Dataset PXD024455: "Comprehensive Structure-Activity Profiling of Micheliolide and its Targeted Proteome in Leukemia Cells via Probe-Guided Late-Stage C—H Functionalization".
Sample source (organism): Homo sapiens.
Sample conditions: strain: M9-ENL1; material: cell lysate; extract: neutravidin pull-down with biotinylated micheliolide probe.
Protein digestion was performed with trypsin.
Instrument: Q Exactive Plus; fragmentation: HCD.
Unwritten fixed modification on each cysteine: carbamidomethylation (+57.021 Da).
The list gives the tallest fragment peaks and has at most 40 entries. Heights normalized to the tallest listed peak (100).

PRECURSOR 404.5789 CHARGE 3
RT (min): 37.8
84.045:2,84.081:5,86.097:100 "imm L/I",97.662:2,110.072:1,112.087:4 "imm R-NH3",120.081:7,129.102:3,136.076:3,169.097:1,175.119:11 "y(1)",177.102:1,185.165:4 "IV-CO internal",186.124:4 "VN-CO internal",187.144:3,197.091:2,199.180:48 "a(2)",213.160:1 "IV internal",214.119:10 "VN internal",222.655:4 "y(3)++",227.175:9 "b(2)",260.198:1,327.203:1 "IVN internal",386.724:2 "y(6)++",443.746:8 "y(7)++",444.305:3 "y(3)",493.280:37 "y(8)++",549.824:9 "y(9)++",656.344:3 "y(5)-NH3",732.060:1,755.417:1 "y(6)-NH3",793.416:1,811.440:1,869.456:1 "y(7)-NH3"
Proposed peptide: LIVNVNDLRR
Match confidence: 99%
Molecular formula: C52H94N18O15 | Mass error: +0.2 ppm | Matched intensity: 88% | Backbone bonds with an ion: 6 of 9 | Protein match: DNA replication licensing factor MCM3 (MCM3, P25205) | Precursor neutral mass: 1210.715 Da | Order taken from the database: V5-D7, L8-R9